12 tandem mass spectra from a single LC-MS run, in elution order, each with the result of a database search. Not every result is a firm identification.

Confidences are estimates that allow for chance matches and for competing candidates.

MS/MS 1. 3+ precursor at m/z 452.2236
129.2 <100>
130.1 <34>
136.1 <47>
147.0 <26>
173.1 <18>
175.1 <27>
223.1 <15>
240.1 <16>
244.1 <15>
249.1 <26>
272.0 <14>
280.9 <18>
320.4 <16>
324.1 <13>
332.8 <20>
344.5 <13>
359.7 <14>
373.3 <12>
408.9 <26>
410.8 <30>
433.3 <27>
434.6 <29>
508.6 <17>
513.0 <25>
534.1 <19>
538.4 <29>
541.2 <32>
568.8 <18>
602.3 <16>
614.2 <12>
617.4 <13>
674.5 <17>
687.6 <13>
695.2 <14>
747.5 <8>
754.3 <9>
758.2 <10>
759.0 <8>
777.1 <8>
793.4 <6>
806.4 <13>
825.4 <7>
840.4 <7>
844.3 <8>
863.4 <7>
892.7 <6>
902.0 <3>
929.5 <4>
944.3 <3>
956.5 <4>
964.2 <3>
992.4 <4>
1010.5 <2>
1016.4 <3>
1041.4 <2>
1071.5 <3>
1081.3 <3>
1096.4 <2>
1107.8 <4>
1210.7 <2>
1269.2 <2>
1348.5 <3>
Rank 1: no confident match
Observed mass: 1353.649 Da

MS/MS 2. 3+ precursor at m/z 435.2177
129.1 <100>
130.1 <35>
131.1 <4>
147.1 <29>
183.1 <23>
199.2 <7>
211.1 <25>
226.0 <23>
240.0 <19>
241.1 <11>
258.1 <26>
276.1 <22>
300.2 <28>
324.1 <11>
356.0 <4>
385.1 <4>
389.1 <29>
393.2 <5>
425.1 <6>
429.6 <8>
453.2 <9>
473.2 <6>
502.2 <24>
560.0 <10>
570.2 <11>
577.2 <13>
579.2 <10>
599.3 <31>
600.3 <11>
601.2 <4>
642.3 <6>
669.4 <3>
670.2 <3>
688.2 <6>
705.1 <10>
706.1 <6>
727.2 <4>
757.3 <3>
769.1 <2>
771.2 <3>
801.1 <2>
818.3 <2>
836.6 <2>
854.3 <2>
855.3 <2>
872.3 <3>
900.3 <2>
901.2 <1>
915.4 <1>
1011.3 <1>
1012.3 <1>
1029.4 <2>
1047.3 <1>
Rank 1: unidentified
Observed mass: 1302.631 Da

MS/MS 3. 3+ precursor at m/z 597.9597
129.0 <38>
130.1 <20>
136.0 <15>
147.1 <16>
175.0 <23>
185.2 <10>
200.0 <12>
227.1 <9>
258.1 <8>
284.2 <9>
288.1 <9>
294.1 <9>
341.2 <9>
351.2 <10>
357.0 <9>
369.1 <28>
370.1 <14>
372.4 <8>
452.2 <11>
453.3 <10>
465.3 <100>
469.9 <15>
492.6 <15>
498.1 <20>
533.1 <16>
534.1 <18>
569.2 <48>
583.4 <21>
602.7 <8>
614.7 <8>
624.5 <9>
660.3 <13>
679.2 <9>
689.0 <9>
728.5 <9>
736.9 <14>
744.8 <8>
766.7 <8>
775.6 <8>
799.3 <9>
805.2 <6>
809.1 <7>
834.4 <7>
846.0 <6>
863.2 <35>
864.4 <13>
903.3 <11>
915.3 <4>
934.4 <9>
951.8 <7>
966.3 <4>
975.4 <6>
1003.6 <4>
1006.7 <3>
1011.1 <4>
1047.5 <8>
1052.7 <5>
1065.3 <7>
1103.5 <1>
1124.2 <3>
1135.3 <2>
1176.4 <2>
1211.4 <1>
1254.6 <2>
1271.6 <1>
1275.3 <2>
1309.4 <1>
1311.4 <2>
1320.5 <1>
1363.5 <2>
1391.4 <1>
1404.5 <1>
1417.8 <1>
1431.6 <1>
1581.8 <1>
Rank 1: no peptide assigned
Observed mass: 1790.857 Da

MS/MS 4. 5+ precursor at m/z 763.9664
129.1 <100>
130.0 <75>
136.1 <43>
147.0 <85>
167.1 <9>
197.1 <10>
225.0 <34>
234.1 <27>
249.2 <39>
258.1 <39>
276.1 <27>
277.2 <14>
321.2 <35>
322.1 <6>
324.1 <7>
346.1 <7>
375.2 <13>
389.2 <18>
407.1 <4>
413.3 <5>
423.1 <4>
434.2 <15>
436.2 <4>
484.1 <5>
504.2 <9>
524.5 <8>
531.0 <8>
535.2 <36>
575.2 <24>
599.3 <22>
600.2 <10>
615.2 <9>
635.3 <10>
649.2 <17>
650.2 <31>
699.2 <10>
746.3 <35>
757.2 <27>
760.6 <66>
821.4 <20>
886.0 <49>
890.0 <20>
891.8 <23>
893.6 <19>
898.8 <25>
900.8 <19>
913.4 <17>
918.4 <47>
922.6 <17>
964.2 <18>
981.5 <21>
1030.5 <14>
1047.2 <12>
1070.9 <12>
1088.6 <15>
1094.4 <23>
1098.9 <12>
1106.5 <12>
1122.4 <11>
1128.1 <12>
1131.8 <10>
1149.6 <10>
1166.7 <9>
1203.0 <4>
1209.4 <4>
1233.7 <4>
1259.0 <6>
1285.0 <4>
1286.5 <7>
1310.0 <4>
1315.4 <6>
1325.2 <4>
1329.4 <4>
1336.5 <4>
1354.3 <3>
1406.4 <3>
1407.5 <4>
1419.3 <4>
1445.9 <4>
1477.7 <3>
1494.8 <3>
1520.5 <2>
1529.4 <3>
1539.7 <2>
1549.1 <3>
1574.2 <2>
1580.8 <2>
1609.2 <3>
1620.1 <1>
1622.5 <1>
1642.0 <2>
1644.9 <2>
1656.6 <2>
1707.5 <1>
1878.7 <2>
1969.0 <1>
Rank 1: not identified
Observed mass: 3814.796 Da

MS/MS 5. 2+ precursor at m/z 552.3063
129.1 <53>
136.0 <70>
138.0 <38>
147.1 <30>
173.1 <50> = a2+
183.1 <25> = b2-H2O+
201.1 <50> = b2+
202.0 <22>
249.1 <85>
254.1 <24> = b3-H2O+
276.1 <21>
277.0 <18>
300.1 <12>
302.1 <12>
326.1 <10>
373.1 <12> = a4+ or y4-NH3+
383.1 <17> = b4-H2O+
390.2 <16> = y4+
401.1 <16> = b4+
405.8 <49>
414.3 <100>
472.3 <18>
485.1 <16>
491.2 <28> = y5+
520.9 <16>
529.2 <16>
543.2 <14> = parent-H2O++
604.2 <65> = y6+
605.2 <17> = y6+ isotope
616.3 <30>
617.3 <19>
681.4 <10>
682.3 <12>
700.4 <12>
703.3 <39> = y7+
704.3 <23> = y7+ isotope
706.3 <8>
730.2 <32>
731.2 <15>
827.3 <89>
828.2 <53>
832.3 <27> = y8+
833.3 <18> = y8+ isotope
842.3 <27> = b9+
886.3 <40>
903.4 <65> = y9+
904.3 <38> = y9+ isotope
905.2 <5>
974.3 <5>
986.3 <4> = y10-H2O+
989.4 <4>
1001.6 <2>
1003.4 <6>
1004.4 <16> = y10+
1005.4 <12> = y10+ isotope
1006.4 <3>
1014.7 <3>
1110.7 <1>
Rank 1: VTAEVLTAGSR
Match confidence: 99%
Precursor mass error: -0.2 ppm
Intensity explained: 39%
Observed mass: 1102.598 Da

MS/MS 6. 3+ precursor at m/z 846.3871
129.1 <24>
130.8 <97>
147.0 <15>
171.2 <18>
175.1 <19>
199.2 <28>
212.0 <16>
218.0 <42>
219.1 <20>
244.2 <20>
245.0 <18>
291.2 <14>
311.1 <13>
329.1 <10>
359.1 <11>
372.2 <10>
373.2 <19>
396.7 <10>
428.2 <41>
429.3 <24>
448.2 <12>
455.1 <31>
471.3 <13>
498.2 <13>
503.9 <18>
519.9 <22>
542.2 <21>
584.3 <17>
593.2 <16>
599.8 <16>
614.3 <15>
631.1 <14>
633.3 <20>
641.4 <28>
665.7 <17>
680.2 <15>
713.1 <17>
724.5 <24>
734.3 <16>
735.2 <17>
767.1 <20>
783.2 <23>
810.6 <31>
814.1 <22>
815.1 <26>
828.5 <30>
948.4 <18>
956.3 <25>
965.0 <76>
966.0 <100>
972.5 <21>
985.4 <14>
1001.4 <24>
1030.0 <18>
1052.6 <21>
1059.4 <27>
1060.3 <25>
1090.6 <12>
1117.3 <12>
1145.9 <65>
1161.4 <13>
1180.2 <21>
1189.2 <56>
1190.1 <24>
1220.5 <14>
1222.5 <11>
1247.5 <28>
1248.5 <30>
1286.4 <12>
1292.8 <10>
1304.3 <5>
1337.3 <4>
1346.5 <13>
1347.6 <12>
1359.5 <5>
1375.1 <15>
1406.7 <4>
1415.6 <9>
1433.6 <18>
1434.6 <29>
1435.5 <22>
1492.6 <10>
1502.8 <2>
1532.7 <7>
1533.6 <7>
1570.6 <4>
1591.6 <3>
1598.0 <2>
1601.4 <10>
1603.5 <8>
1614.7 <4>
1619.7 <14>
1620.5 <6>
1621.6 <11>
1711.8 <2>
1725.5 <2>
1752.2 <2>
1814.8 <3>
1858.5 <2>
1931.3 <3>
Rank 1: no reliable match
Observed mass: 2536.139 Da

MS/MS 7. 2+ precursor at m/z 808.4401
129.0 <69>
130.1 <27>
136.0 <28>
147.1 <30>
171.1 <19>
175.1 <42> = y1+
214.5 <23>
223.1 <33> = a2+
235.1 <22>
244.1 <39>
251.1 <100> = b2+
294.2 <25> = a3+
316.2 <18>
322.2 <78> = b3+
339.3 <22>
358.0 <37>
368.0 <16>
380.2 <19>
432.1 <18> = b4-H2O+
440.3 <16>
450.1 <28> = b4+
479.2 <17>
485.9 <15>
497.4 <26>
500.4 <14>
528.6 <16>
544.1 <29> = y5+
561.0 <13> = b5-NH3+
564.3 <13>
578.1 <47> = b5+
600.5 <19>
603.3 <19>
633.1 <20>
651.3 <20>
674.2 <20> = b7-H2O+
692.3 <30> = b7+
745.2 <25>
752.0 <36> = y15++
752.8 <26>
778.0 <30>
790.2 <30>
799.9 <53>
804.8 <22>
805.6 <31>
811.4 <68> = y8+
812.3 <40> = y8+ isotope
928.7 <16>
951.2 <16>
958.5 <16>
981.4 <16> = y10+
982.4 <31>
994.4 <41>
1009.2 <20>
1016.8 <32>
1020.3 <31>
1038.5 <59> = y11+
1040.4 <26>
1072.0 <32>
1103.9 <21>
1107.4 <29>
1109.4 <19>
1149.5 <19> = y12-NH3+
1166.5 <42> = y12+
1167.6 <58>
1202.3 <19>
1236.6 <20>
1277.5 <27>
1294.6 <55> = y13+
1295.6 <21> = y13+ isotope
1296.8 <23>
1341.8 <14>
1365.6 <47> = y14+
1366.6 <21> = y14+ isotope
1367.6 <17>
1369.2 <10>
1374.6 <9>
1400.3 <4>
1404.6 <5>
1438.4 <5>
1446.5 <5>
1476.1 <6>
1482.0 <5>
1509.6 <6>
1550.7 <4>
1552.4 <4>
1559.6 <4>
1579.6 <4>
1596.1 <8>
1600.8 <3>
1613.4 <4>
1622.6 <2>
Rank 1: [+42.0106]-AHAQQGGLPAVQAGLR
Match confidence: 95%
Precursor mass error: +4.1 ppm
Intensity explained: 39%
Observed mass: 1614.866 Da

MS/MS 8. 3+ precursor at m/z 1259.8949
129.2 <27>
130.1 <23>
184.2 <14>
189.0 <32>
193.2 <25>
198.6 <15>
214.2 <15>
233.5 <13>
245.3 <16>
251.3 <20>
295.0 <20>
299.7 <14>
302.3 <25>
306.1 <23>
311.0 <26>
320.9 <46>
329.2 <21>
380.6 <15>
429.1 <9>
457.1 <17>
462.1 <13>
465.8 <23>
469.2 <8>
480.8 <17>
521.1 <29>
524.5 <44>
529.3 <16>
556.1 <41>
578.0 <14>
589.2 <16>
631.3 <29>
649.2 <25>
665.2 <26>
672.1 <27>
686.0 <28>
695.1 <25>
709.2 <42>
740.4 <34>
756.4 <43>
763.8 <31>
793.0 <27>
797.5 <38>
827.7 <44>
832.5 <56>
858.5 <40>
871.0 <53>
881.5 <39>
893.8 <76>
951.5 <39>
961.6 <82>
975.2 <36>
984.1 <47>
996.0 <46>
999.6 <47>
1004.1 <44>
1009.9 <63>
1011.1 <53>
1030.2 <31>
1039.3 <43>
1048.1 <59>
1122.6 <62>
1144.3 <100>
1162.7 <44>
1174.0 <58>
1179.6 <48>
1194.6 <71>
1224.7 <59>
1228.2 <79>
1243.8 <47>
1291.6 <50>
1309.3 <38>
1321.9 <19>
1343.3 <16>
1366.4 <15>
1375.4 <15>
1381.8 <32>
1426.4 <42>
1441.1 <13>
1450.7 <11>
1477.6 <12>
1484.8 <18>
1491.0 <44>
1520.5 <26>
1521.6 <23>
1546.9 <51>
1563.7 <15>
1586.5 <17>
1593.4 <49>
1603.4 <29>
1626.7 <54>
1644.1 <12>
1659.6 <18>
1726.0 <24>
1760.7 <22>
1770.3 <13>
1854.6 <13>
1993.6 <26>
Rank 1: unidentified
Observed mass: 3776.663 Da

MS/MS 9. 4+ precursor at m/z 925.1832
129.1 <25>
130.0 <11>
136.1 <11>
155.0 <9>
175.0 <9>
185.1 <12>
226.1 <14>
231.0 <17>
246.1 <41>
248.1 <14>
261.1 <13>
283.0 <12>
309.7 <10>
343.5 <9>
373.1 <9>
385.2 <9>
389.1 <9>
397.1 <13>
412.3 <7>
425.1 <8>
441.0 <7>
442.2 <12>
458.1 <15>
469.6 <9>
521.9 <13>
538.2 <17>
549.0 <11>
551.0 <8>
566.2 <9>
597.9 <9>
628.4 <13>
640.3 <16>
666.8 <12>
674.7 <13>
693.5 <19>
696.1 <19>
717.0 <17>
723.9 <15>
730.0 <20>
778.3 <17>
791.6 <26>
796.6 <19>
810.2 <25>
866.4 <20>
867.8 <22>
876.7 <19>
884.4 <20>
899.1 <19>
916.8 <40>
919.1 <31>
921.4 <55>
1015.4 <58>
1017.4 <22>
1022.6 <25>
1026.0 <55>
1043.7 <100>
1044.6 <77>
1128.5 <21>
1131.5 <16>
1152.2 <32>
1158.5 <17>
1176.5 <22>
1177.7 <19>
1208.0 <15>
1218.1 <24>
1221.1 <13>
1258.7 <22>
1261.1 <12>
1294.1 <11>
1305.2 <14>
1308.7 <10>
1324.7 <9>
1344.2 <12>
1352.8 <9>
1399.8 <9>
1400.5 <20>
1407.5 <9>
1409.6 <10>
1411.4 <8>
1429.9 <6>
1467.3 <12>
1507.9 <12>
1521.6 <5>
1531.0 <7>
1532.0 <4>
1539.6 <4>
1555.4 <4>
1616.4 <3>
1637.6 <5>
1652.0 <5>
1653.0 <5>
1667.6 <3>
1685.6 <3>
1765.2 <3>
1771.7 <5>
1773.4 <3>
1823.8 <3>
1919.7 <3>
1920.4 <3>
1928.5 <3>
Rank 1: no reliable match
Observed mass: 3696.704 Da

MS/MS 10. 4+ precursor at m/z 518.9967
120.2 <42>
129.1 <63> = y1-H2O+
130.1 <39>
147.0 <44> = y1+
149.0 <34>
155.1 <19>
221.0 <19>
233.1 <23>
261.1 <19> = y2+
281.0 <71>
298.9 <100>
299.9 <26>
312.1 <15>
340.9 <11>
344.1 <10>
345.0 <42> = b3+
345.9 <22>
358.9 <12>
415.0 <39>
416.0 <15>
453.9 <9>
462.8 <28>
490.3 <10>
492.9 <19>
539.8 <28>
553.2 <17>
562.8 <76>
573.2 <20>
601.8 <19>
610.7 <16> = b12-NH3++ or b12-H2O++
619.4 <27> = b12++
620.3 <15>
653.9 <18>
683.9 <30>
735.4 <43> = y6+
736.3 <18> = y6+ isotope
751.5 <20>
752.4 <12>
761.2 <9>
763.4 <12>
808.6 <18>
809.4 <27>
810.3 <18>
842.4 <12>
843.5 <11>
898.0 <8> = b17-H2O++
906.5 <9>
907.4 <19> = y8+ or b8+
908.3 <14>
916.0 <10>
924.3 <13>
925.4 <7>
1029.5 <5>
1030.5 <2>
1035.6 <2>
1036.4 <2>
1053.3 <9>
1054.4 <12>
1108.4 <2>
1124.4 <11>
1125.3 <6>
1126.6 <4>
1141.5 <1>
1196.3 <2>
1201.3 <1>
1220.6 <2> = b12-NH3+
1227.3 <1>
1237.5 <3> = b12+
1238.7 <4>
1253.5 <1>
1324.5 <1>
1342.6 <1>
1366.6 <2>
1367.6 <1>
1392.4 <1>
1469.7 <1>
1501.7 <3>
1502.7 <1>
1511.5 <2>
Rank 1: MRGSHQLPGDSATNNM[+15.9949]VNK
Match confidence: 90%
Precursor mass error: +2.4 ppm
Intensity explained: 22%
Organism: Xenopus laevis
Observed mass: 2071.958 Da

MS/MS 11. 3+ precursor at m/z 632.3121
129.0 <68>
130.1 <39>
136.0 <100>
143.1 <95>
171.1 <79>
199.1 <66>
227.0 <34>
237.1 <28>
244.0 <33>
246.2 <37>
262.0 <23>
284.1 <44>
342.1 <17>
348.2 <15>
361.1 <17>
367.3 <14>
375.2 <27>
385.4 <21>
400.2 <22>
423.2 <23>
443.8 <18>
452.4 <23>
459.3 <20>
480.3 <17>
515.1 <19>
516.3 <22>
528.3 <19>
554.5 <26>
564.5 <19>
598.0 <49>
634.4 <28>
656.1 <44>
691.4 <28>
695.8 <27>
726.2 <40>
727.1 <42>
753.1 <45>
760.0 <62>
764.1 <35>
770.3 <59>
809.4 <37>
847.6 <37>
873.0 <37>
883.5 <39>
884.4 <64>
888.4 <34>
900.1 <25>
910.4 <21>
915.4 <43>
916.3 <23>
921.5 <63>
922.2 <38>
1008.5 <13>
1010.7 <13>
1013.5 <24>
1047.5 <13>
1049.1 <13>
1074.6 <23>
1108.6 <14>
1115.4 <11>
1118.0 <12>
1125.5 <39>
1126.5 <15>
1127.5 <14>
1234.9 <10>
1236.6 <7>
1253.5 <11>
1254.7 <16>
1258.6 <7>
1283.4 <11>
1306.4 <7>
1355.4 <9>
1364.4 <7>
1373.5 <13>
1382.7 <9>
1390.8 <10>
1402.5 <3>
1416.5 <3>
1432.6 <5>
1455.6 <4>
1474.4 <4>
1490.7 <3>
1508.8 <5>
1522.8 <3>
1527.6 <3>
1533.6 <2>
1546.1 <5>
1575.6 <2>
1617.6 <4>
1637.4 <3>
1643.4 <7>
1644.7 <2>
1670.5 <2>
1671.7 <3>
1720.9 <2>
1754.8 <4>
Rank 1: unidentified
Observed mass: 1893.914 Da

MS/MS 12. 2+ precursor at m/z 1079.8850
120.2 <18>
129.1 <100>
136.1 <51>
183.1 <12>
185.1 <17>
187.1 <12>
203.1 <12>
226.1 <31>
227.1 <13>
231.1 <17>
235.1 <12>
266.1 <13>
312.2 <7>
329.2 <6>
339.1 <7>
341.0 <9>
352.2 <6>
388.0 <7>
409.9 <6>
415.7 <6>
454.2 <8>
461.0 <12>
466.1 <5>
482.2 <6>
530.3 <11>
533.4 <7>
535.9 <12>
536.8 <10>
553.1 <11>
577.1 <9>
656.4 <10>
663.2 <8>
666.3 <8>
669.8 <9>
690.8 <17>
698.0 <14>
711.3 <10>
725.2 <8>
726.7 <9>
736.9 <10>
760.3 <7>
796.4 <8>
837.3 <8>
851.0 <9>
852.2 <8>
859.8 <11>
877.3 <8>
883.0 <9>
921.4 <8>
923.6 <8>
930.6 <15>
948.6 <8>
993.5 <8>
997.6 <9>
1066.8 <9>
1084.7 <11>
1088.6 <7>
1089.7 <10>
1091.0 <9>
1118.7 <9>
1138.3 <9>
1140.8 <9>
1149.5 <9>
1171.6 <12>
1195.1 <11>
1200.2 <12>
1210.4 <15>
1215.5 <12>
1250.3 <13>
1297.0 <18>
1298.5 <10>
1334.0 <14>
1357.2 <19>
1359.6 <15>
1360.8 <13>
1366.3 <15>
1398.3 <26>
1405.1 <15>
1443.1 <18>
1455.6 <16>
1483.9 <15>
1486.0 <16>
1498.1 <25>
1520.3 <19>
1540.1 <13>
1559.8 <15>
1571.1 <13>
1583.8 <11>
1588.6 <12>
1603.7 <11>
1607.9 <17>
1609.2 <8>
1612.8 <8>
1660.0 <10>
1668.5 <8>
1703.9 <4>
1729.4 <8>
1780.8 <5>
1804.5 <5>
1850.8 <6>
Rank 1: no reliable match
Observed mass: 2157.755 Da

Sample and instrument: Biological source: Xenopus laevis. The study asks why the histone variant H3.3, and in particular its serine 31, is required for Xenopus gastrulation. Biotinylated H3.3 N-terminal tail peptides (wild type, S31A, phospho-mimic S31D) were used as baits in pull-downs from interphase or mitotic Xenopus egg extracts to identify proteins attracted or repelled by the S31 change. Recorded for this sample: material: egg extract; extract: biotinylated H3.3 N-terminal tail peptide pull-down, streptavidin beads. Protein digestion was performed with trypsin. For these measurements the instrument was Orbitrap Fusion and fragmentation was done by HCD. Fragments were measured at unit resolution, so match them within 0.5 m/z.